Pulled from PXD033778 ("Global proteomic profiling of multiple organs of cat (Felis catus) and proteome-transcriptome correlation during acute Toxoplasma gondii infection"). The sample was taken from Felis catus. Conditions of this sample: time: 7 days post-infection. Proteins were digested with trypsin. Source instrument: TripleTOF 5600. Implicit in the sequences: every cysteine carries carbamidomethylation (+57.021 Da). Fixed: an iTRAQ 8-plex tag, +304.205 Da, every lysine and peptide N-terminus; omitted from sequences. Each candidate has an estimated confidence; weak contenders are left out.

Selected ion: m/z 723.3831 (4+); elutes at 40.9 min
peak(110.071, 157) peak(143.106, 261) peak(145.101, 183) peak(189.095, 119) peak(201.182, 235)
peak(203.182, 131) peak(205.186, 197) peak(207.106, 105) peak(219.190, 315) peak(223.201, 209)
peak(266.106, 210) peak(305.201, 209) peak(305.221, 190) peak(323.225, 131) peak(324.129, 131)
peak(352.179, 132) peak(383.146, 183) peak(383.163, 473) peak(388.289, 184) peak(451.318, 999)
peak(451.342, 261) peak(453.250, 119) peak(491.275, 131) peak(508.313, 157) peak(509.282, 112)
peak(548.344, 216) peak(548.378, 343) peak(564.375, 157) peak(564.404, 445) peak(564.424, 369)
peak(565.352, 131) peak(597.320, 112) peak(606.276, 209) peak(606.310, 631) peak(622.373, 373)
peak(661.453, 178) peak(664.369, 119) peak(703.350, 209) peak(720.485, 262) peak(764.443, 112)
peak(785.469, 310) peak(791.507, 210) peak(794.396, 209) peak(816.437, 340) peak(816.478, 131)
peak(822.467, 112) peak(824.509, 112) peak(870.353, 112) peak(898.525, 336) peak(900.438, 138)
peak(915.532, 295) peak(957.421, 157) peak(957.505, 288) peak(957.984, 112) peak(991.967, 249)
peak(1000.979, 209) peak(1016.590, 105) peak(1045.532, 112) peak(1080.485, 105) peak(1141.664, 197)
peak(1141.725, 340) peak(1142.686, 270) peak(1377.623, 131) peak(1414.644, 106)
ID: GEDPLVEGCTAHDLDSVAGVLK (probable, 90%)
Modifications: only the fixed ones
Theoretical neutral mass: 2889.5003 Da
Precursor error: +1.0 ppm
Matched intensity: 28%
Bonds covered: 9 of 21
From protein: Rho GTPase activating protein 4 (ARHGAP4, A0ABI7VRY7)
Location: 639-660
Species: Felis catus
Precursor neutral mass: 2889.503 Da
Order not shown by the fragments: G1-E2, V6-G8, C9-S16, V17-A18, G19-V20
Assignments:
- y1, 451.318
- y2, 564.404
- y4, 720.485
- y14^3, 597.320
- b2, 491.275
- b3, 606.310
- b4, 703.350
- b5, 816.437
- b16^2, 1000.979
- b16-H2O^2, 991.967
- int(AHD), 324.129
- imm H, 110.071